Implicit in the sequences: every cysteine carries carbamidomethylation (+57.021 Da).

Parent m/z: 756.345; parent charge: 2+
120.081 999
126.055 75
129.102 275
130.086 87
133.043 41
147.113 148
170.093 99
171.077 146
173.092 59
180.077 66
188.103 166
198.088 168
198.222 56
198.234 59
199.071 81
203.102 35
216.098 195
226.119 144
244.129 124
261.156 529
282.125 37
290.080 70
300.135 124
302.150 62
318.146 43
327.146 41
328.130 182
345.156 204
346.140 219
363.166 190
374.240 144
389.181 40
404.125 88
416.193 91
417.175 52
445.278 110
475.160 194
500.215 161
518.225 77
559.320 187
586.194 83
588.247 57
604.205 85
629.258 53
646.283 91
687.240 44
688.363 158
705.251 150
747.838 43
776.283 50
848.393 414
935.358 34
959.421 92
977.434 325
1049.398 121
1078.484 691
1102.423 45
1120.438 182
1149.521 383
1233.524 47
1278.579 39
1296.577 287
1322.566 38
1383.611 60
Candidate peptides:
- QSFATECENAINK: 99%
Mods: only the fixed ones
Formula: C62H98N18O24S
Calculated monoisotopic mass: 1510.6722 Da
Cleavages seen: 12 of 12
Annotated peaks: imm. F at 120.081; y1-H2O at 129.102; y1-NH3 at 130.086; imm. C(cam) at 133.043; y1 at 147.113; AT internal at 173.092; a2 at 188.103; b2-H2O at 198.088; b2-NH3 at 199.071; b2 at 216.098; y2-NH3 at 244.129; y2 at 261.156; EC internal at 290.080; b3-H2O at 345.156; b3-NH3 at 346.140; b3 at 363.166; y3 at 374.240; CEN internal at 404.125; b4-H2O at 416.193; b4-NH3 at 417.175; y4 at 445.278; CENA internal at 475.160; b5-NH3 at 518.225; y5 at 559.320; b6-H2O at 646.283; y6 at 688.363; prec-NH3^2 at 747.838; y7 at 848.393; b8-H2O at 935.358; y8-H2O at 959.421; y8 at 977.434; b9-H2O at 1049.398; y9 at 1078.484; b10-H2O at 1120.438; y10 at 1149.521; b11-H2O at 1233.524; y11-H2O at 1278.579; y12 at 1383.611

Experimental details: Organism: Schistosoma mansoni. Sample conditions: material: esophageal fragment; time: adult, 45 days after mouse infection. The peptides result from digestion with trypsin.